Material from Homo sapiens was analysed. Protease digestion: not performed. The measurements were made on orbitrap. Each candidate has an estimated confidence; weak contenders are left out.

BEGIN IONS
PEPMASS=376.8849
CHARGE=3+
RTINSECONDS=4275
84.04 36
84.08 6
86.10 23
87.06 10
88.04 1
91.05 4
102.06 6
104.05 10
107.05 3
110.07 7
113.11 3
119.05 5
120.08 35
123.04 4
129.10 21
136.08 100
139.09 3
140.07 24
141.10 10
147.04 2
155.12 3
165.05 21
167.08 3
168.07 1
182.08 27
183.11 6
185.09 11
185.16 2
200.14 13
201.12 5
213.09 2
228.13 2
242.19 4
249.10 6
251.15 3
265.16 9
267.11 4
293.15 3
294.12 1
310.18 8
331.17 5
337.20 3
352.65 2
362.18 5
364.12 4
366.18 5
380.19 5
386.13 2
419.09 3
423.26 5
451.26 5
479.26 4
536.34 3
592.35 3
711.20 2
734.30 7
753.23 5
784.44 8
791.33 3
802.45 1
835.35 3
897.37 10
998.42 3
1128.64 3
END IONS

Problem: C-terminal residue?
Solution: The residue is tyrosine (Y).

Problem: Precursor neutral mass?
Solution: Neutral mass = 3 × (m/z − 1.00728) = 1127.633 Da.

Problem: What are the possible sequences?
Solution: NLVEHILKY (0.99)

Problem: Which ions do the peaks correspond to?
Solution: 182.08 = y1+, 310.18 = y2+, 423.26 = y3+, 536.34 = y4+, 337.20 = y5++, 802.45 = y6+, 451.26 = y7++, 228.13 = b2+, 293.15 = y2-NH3+, 784.44 = y6-H2O+, 87.06 = a1+, 200.14 = a2+, 1128.64 = p+, 362.18 = internal EHI-H2O, 366.18 = internal VEH, 380.19 = internal EHI, 479.26 = internal LVEH, 84.08 = imm K-NH3, 86.10 = imm L/I, 102.06 = imm E, 110.07 = imm H, 136.08 = imm Y

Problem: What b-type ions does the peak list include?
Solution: b2.

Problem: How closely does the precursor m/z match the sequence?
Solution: The theoretical value, m/z 376.8852, yields a relative error of -0.9 ppm.